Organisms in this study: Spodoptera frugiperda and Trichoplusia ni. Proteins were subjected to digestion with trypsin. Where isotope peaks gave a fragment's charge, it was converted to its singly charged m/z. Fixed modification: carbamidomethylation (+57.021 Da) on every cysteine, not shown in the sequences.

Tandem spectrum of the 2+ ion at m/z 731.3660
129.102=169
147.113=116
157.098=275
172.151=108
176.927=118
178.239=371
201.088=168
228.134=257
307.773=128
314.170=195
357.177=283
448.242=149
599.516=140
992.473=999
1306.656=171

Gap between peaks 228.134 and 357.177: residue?
The gap amounts to 129.043; the matching residue is glutamate (E) at residue mass 129.043.

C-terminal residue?
Lysine (K)

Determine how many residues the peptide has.
Peptide length = 13 residues.

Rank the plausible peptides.
- (+43.01)-LAELADNIMEATK, very likely

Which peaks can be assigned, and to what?
129.102 a1
147.113 y1
157.098 b1
201.088 AE internal
228.134 b2
314.170 AEL internal
357.177 b3
448.242 y4
992.473 y9